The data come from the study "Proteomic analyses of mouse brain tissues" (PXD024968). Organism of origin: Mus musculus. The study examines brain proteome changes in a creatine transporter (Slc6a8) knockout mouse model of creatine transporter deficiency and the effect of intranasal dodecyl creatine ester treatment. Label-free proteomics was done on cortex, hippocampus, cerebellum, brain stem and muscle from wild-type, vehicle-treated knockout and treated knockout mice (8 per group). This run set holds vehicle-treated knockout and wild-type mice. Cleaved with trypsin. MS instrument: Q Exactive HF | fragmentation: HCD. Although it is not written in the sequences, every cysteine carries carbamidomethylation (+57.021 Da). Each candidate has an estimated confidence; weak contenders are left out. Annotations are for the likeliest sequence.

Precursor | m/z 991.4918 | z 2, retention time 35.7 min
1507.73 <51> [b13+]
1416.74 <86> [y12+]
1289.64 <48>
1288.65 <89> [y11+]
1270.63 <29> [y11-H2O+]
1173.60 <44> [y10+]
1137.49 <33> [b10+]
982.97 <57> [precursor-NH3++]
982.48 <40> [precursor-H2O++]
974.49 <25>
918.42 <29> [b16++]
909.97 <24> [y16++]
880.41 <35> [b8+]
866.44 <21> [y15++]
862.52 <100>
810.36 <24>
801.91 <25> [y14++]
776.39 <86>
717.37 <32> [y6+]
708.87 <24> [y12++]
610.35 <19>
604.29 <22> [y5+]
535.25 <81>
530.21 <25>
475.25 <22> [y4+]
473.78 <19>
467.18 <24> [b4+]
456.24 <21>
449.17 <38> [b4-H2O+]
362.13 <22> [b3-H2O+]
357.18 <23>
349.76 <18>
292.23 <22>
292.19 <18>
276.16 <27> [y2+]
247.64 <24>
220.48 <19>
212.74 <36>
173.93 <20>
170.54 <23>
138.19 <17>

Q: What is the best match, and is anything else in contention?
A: YSESVKDAQEKLEQAEK
Match probability: 99%
Competing matches: nothing close

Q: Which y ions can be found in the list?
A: y2, y4, y5, y6, y10, y11, y12, y14, y15 and y16.

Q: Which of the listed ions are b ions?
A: b4, b8, b10, b13 and b16.

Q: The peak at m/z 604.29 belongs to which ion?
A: The annotation at m/z 604.29 is y5+, which stands for the last 5 residues (EQAEK), charge 1+.